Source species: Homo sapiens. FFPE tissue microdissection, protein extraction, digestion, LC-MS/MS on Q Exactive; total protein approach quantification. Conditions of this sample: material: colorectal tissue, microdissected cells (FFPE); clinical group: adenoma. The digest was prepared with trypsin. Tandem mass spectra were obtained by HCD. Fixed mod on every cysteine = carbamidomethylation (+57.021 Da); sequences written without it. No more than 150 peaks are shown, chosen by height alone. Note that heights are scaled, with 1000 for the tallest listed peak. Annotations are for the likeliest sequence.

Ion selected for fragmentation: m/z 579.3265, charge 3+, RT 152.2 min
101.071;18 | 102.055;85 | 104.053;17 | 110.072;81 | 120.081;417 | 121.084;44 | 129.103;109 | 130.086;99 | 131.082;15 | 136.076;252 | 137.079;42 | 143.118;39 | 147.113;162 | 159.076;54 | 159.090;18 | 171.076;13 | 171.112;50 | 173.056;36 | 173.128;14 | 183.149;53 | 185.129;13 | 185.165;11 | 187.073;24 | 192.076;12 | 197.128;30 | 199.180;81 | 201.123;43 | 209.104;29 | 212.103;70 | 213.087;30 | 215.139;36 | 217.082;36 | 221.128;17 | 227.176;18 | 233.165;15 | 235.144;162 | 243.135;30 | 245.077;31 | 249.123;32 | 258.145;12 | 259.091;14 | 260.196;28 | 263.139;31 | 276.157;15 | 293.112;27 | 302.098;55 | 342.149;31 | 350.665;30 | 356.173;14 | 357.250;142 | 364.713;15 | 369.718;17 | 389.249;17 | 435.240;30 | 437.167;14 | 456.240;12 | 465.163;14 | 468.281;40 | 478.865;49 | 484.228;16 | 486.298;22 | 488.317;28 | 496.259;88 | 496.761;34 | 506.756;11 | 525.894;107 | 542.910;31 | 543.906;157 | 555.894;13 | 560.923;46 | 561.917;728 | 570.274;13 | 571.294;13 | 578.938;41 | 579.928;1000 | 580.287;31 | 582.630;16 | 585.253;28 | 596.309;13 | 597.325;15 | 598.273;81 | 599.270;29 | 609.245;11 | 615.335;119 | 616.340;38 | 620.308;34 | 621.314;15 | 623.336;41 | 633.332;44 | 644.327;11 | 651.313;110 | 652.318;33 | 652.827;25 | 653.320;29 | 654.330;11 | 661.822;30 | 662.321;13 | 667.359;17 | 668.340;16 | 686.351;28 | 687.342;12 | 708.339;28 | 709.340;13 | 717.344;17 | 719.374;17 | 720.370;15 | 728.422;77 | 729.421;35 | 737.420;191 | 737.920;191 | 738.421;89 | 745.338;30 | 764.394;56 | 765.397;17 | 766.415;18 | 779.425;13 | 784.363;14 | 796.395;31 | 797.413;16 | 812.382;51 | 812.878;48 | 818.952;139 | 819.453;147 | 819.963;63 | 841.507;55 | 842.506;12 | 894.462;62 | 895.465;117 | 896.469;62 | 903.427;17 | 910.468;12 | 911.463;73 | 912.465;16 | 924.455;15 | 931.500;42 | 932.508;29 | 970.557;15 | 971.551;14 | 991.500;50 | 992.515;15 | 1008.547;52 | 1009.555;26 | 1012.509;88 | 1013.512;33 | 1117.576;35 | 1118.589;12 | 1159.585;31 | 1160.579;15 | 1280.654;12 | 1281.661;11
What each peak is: 102.055 [imm(E)] | 120.081 [imm(F)] | 121.084 [imm(F) isotope] | 129.103 [y1-H2O] | 130.086 [y1-NH3] | 136.076 [imm(Y)] | 137.079 [imm(Y) isotope] | 147.113 [y1] | 235.144 [a2] | 260.196 [y2] | 263.139 [b2] | 357.250 [y3] | 364.713 [y6(2+)] | 468.281 [y4-H2O] | 486.298 [y4] | 496.259 [b8-NH3(2+)] | 496.761 [b8-NH3(2+) isotope] | 597.325 [y5-H2O] | 615.335 [y5] | 616.340 [y5 isotope] | 667.359 [b5] | 728.422 [y6] | 729.421 [y6 isotope] | 737.420 [y12(2+)] | 737.920 [y12(2+) isotope] | 738.421 [y12(2+) 2nd isotope] | 766.415 [b6] | 818.952 [y13(2+)] | 819.453 [y13(2+) isotope] | 841.507 [y7] | 842.506 [y7 isotope] | 895.465 [b7] | 896.469 [b7 isotope] | 970.557 [y8] | 1008.547 [b8] | 1009.555 [b8 isotope]
Putative IDs:
* VYFRTVELIEEPIK: secure
Mods: none
Formula: C82H130N18O23
Monoisotopic mass: 1734.9556 Da
Intensity explained: 38%
Cleavages seen: 11 of 13
Taxon: Homo sapiens
Stretches of unproven order: F3-T5